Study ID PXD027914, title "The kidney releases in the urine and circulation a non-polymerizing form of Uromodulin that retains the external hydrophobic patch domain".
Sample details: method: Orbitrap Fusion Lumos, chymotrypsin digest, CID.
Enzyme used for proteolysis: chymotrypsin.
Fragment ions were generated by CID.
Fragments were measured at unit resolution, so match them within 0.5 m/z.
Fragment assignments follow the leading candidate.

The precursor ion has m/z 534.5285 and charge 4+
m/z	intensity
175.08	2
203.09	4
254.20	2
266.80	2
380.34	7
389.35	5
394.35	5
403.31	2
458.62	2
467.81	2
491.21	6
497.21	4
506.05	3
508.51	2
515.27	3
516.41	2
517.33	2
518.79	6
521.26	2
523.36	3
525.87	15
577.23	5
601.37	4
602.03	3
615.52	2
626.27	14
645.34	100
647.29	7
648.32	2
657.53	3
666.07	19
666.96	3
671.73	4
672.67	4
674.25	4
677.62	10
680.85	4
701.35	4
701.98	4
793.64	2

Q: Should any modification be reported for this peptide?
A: None to report.

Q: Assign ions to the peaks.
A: y16+++ at 645.34, y11++ at 666.07, y15+++ at 626.27, y5 at 647.29, y10++ at 601.37, b2 at 203.09, b12++ at 680.85, y5 isotope at 648.32, a2 at 175.08

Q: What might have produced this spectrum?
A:
1. DSGFREIENKAIQDPRLF, probability 99%